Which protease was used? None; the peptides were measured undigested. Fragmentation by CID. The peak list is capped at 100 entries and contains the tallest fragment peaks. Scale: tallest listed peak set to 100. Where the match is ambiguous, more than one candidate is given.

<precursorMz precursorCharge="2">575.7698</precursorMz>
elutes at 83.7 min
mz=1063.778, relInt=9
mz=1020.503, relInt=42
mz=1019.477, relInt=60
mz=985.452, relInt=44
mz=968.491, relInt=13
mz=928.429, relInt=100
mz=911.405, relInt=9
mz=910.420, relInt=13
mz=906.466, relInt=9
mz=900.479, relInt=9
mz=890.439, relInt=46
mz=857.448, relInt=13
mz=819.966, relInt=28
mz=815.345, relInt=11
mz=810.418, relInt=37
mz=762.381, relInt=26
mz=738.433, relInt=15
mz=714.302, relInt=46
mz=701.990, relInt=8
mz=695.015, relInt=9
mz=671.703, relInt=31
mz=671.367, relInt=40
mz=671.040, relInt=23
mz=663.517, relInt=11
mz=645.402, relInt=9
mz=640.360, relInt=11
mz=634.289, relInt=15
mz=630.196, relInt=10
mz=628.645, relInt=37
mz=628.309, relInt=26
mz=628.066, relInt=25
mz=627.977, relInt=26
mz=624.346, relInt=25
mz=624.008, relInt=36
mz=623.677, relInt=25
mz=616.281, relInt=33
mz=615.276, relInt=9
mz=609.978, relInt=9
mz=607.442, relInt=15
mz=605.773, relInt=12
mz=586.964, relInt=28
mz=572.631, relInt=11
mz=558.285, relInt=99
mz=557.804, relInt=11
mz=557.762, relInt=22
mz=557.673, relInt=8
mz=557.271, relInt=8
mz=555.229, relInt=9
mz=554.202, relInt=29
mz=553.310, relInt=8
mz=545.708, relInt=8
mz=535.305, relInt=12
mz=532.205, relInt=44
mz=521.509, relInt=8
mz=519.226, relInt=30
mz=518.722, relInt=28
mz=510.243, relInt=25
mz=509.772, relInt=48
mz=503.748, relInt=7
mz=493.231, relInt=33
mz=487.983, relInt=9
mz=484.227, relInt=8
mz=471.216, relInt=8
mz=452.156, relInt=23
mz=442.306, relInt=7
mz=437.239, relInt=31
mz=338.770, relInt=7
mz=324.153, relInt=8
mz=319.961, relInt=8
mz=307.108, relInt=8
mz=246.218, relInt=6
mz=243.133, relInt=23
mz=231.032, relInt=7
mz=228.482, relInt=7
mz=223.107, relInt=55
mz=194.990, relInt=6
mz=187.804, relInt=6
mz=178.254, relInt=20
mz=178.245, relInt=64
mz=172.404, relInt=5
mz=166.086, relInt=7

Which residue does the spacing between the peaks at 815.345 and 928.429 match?
Here the gap is 113.084, a match for leucine or isoleucine (L/I) with its residue mass of 113.084.

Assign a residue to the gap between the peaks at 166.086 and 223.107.
Taking the difference yields 57.021, in agreement with glycine (G), residue mass 57.021.

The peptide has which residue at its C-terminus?
Residue: phenylalanine (F).

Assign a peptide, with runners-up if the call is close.
NEHFWTLGF (prob. 99%)

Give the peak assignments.
mz,ion
166.086,y1
223.107,y2
437.239,y4
471.216,int(HFW)
484.227,b8-H2O^2+
493.231,b8^2+
714.302,b5
815.345,b6
910.420,b7-H2O
911.405,b7-NH3
928.429,b7
985.452,b8

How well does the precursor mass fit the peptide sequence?
The expected m/z is 575.7694, making the error +0.6 ppm.